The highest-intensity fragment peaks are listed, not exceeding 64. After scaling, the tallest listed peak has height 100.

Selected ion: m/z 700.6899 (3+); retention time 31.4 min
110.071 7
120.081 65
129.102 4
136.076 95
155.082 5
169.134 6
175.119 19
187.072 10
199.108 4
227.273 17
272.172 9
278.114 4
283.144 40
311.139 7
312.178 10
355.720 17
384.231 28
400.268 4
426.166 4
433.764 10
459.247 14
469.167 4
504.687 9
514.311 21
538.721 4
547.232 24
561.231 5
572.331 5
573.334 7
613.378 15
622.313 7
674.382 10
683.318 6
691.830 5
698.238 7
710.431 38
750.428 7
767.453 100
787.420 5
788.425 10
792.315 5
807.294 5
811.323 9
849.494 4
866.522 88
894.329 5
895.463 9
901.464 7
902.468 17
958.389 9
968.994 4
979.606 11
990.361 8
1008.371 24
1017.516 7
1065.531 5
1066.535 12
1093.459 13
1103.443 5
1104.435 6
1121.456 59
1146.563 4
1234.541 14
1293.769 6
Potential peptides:
#1 YFDEDHSNLIVGPVNKPR	0.99
Modified residues: none
Molecular formula: C94H142N26O29
Calculated mass: 2099.0436 Da
Share of listed intensity explained: 77%
Bond coverage: 15 of 17
Observed mass: 2099.048 Da
Residues whose order the peaks leave open: E4-H6
Fragment matches:
110.071 7 Imm-H
120.081 65 Imm-F
129.102 4 n/a
136.076 95 Imm-Y
155.082 5 int. GP
169.134 6 n/a
175.119 19 y1
187.072 10 n/a
199.108 4 n/a
227.273 17 n/a
272.172 9 y2
278.114 4 n/a
283.144 40 a2
311.139 7 b2
312.178 10 n/a
355.720 17 y6^2
384.231 28 y7^2
400.268 4 y3
426.166 4 b3
433.764 10 y8^2
459.247 14 n/a
469.167 4 int. EDHS
504.687 9 b8^2
514.311 21 y4
538.721 4 n/a
547.232 24 n/a
561.231 5 b9^2
572.331 5 n/a
573.334 7 n/a
613.378 15 y5
622.313 7 n/a
674.382 10 n/a
683.318 6 n/a
691.830 5 n/a
698.238 7 n/a
710.431 38 y6
750.428 7 y7-NH3
767.453 100 y7
787.420 5 n/a
788.425 10 n/a
792.315 5 n/a
807.294 5 b6
811.323 9 n/a
849.494 4 y8-NH3
866.522 88 y8
894.329 5 b7
895.463 9 y16^2
901.464 7 n/a
902.468 17 n/a
958.389 9 n/a
968.994 4 y17^2
979.606 11 y9
990.361 8 b8-H2O
1008.371 24 b8
1017.516 7 n/a
1065.531 5 n/a
1066.535 12 n/a
1093.459 13 a9
1103.443 5 b9-H2O
1104.435 6 b9-NH3
1121.456 59 b9
1146.563 4 n/a
1234.541 14 b10
1293.769 6 y12

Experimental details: The proteins underwent trypsin digestion. Peptides were fragmented with HCD.